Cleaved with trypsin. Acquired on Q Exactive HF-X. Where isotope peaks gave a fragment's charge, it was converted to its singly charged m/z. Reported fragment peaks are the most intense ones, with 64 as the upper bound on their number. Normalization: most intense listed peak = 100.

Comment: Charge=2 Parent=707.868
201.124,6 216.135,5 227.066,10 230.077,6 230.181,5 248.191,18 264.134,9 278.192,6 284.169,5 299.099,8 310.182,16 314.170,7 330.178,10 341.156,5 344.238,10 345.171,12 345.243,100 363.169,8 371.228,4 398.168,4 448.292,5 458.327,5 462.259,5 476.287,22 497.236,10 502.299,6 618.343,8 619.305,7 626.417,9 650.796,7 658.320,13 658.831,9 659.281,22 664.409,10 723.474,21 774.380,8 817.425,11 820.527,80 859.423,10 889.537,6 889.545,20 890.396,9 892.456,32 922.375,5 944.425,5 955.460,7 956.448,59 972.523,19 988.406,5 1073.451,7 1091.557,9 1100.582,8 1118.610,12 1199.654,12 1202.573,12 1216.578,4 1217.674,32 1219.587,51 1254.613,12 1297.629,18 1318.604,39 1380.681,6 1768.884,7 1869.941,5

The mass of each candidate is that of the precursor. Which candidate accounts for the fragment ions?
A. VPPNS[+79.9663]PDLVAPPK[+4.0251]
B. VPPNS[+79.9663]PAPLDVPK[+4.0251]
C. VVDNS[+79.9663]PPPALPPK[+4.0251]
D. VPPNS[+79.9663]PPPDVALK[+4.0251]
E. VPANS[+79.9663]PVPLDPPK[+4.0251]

Select C (VVDNS[+79.9663]PPPALPPK[+4.0251]). Totals of matched b and y ions: 3 for A, 2 for B, 9 for C, 1 for D and 4 for E.

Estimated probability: 0.99
Marked peaks:
* 230.077 = int. DN
* 230.181 = y2-H2O+
* 248.191 = y2+
* 314.170 = b3+
* 345.243 = y3+
* 458.327 = y4+
* 476.287 = int. PPPAL
* 497.236 = b5-H3PO4+
* 502.299 = y10-H3PO4++
* 626.417 = y6+
* 658.320 = y12++
* 658.831 = y12++ M+1
* 723.474 = y7+
* 820.527 = y8+
* 859.423 = b9-H3PO4+
* 889.545 = y9-H3PO4+
* 972.523 = b10-H3PO4+
* 1118.610 = y11-H3PO4+
* 1216.578 = y11+
* 1217.674 = y12-H3PO4+
* 1297.629 = y12-H2O+